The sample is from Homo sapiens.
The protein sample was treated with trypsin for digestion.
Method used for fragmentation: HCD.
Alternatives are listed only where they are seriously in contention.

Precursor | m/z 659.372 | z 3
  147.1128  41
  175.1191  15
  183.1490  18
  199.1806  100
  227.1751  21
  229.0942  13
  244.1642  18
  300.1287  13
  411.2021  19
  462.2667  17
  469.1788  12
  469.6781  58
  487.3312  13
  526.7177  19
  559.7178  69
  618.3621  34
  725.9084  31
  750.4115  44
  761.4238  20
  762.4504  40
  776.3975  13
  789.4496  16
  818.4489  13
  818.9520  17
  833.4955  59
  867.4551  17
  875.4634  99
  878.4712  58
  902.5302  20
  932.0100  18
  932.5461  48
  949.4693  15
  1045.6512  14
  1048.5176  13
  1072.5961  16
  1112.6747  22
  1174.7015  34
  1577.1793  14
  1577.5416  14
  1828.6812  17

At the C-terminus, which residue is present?
Lysine (K).

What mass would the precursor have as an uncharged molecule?
With 1.00728 as the proton mass, (m/z − 1.00728) × 3 = 1975.094 Da.

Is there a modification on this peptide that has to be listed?
None.

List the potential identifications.
LLNNAFEELVAFQRALK
Confidence: high

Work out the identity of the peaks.
147.11,y1
487.33,y4
762.45,y6
833.50,y7
1045.65,y9
1174.70,y10
725.91,y12^2
761.42,y13^2
818.45,y14^2
875.46,y15^2
932.01,y16^2
227.18,b2
199.18,a2
229.09,NN internal
300.13,NNA internal
818.95,y14^2 iso1

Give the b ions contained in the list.
b2.